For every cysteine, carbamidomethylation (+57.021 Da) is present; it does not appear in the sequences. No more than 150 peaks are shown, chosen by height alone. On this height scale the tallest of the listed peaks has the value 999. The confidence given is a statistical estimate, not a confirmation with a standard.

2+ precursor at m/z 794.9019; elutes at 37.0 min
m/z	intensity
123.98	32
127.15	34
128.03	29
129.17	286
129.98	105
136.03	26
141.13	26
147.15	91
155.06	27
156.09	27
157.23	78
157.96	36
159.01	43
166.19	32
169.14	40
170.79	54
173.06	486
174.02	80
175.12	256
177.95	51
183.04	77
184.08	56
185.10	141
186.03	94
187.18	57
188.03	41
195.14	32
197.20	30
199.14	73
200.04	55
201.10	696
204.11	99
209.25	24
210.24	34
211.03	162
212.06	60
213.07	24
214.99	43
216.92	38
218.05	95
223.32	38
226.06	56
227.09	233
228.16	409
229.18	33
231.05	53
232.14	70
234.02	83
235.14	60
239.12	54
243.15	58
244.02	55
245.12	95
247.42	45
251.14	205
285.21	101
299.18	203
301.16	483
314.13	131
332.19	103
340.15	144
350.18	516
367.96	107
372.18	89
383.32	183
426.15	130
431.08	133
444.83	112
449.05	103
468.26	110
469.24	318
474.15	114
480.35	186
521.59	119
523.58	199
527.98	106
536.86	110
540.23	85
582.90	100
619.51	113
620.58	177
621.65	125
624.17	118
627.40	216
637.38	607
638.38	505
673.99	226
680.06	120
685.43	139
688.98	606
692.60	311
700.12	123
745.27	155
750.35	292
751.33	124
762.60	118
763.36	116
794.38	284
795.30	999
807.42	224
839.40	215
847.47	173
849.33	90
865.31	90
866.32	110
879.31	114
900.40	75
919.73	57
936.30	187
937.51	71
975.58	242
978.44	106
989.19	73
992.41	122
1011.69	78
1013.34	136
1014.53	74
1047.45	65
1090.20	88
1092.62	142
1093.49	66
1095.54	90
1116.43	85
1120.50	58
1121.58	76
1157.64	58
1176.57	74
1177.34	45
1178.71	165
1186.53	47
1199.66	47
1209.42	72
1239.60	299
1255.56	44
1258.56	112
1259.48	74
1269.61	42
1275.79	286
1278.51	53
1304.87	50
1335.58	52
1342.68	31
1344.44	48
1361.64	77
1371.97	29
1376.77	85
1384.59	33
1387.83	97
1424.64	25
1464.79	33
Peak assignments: 147.15 is y1 | 204.11 is y2 | 301.16 is y3 | 372.18 is y4 | 469.24 is y5 | 865.31 is y9 | 936.30 is y10 | 1178.71 is y12 | 1275.79 is y13 | 201.10 is b2 | 314.13 is b3 | 540.23 is b5 | 1120.50 is b11 | 129.17 is y1-H2O | 1258.56 is y13-NH3 | 183.04 is b2-H2O | 1199.66 is b12-H2O | 1424.64 is b15-H2O | 173.06 is a2 | 383.32 is a4 | 1259.48 is y13-NH3 isotope
Candidate: EALPELAGSHDPAPGK
Confidence in the match: confident
Mass error: -0.0 ppm | Share of listed intensity explained: 21% | Organism: Mycolicibacterium smegmatis | Stretches of unproven order: E1-A2, G8-D11

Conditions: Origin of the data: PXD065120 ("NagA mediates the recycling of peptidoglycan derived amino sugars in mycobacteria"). This one is from Mycolicibacterium smegmatis. Conditions of this sample: material: whole cells; medium: Middlebrook 7H9; time: mid-exponential phase (OD600 0.8); genotype: nagA deletion mutant. Protease: trypsin. Mass spectrometer: Orbitrap Fusion. Fragment masses are of low resolution, good to about 0.5 m/z.